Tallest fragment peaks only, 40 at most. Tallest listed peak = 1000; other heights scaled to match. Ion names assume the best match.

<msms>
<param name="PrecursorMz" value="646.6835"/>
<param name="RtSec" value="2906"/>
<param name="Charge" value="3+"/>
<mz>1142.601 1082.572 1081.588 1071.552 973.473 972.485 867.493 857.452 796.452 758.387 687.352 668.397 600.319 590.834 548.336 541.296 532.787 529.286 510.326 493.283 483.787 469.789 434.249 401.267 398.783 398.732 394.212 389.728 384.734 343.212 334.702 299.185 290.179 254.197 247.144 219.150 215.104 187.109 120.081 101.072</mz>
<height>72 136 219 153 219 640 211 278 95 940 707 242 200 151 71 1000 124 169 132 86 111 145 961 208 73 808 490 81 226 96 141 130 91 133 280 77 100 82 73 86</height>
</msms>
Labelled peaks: 529.286 (y4), 600.319 (y5), 687.352 (y6), 758.387 (y7), 857.452 (y8), 972.485 (y9), 1071.552 (y10), 1142.601 (y11), 510.326 (b4), 299.185 (b5^2), 668.397 (b6), 334.702 (b6^2), 796.452 (b7), 398.732 (b7^2), 867.493 (b8), 434.249 (b8^2), 483.787 (b9^2), 1081.588 (b10), 541.296 (b10^2), 590.834 (b11^2), 290.179 (b5-H2O^2), 389.728 (b7-H2O^2), 532.787 (b10-NH3^2), 187.109 (VD-CO internal), 215.104 (VD internal), 101.072 (imm. Q), 120.081 (imm. F)
Proposed sequence: R(+6.02)PLHSAQAVDVASASNFR(+6.02)
How sure: firm
PTMs: a heavy SILAC label on R1 and a heavy SILAC label on R18
Monoisotopic mass: 1937.0270 Da
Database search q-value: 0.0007
Source protein: Aminopeptidase B (RNPEP, Q9H4A4)
Organism: Homo sapiens

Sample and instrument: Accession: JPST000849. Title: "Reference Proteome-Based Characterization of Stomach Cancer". Sample species: Homo sapiens. Sample conditions: strain: SNU-1; material: cells; health: stomach cancer; fraction: fraction 7. The sample was digested using trypsin. Fragment spectra were generated by HCD and measured on Q Exactive.